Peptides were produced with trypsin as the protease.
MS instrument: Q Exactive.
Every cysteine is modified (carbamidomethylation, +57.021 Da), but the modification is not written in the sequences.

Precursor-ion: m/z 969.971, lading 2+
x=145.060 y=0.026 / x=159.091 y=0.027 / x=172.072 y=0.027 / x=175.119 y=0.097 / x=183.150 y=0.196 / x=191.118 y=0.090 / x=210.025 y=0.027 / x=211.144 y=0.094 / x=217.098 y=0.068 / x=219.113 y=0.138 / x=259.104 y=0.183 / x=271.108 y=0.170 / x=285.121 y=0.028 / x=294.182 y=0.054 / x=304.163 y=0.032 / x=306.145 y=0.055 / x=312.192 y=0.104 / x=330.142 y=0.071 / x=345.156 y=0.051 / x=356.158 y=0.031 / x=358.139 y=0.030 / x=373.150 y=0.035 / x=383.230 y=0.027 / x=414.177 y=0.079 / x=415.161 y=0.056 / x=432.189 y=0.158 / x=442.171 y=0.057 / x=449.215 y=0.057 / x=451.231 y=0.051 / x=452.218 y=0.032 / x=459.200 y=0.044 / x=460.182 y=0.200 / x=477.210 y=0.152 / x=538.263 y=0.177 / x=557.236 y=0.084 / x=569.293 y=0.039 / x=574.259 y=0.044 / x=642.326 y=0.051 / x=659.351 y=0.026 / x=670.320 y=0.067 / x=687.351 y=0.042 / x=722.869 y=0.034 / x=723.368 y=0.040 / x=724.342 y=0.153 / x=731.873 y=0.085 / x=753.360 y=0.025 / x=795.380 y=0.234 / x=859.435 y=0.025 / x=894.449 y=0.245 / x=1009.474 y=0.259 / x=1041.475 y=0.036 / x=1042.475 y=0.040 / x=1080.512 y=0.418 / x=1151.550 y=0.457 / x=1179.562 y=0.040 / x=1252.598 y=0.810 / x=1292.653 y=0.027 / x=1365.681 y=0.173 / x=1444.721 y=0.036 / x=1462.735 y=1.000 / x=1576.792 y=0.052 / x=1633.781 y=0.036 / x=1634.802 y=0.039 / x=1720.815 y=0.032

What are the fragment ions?
y1 +R at 175.119, y2 +E at 304.163, y3 +F at 451.231, y4 +S at 538.263, y5 +W at 724.342, y6 +A at 795.380, y7 +V at 894.449, y8 +D at 1009.474, y9 +A at 1080.512, y10 +A at 1151.550, y11 +T at 1252.598, y12 +I at 1365.681, y13 +P at 1462.735, y13^2+ at 731.873, b2 +FA at 219.113, b3 +S at 306.145, b5 +GN at 477.210, b6 +P at 574.259, b7 +I at 687.351, b9 +TA at 859.435, y13-H2O at 1444.721, y13-H2O^2+ at 722.869, b4-H2O at 345.156, b5-H2O at 459.200, b5-NH3 at 460.182, b6-NH3 at 557.236, b7-NH3 at 670.320, a2 at 191.118, a5 at 449.215, a7 at 659.351, SG internal at 145.060, GN internal at 172.072, PI-CO internal at 183.150, PI internal at 211.144, SGN internal at 259.104, PIT-H2O internal at 294.182, PIT internal at 312.192, ASGN internal at 330.142, SGNP internal at 356.158, PITA internal at 383.230, PITAAD internal at 569.293, W immonium at 159.091, y13-H2O^2+ 13C at 723.368

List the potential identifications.
FASGNPITAADVAWSFER
Probability: 0.99
Lower-ranked matches: none found